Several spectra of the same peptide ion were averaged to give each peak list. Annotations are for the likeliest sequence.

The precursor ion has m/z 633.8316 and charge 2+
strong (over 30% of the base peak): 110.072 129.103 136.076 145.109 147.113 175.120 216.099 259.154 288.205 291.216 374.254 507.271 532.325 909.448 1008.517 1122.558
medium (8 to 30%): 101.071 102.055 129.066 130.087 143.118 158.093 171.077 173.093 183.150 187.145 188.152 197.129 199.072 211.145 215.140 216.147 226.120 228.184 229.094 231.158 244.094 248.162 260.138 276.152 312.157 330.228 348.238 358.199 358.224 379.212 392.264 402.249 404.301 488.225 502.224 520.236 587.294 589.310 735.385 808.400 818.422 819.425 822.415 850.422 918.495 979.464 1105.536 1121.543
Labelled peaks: 145.109 is intact tag | 259.154 is b1 | 175.120 is y1 | 288.205 is y2 | 909.448 is y8 | 1008.517 is y9 | 822.415 is y7 | 102.055 is immonium E | 358.224 is b2 | 735.385 is y6 | 231.158 is a1 | 330.228 is a2 | 158.093 is y1-NH3 | 589.310 is b5 | 979.464 is b8 | 850.422 is b7
Putative peptide: [+144.1021]-NVSSGFNEIR
Confidence: 99%
Elemental formula: C51[13C]3H87N16[15N]O18
Calculated monoisotopic mass: 1265.6486 Da
Intensity explained: 31%
Bond coverage: 8 of 9

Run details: The sample derives from Plasmodium falciparum. The method of fragmentation was HCD.